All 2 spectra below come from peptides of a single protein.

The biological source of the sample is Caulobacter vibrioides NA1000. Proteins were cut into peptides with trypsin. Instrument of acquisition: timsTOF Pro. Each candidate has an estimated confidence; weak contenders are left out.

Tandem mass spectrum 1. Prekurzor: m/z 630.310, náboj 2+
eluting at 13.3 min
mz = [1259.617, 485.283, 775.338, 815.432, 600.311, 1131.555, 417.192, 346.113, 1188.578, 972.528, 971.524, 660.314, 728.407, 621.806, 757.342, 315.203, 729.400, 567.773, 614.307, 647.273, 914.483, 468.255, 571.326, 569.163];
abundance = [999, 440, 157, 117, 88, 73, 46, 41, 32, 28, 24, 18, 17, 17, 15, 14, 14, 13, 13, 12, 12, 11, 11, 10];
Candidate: AGC(cam)GVSKDPAAAR
Conf.: 0.99
Annotated peaks: 1259.617 (precursor), 485.283 (y5), 775.338 (b8), 815.432 (y8), 600.311 (y6), 1131.555 (y11), 346.113 (b4), 1188.578 (y12), 972.528 (y10+i), 971.524 (y10), 660.314 (b7), 728.407 (y7), 621.806 (precursor-NH3^2), 315.203 (internal VSK), 468.255 (y5-NH3)

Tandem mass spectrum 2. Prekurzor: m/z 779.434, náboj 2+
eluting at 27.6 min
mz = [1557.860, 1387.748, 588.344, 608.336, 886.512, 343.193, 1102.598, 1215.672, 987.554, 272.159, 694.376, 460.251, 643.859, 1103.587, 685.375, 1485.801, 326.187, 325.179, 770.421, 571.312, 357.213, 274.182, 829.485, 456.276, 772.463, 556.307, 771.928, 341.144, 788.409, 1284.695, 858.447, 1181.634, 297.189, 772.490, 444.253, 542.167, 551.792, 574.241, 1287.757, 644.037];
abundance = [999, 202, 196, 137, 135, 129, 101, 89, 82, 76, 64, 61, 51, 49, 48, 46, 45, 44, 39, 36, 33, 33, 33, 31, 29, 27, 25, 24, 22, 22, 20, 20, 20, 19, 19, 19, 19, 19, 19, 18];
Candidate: AVTALDTGGAIKGEVR
Conf.: 0.99
Annotated peaks: 1557.860 (precursor), 1387.748 (y14), 588.344 (y5), 608.336 (y12^2), 886.512 (y9), 343.193 (b4), 1102.598 (y11), 1215.672 (y12), 987.554 (y10), 272.159 (b3), 694.376 (y14^2), 460.251 (y4), 643.859 (y13^2), 685.375 (y14-H2O^2), 770.421 (precursor-H2O^2), 571.312 (b6), 274.182 (y2), 829.485 (y8), 456.276 (b5), 772.463 (y7), 1284.695 (b14), 551.792 (y11^2)

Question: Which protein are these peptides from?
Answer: peptidoglycan lytic exotransglycosylase (CCNA_03856, A0A0H3CDC9).

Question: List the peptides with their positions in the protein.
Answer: AGCGVSKDPAAAR (84-96), AVTALDTGGAIKGEVR (349-364).

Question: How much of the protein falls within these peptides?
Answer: 29 of 395 residues covered (7%).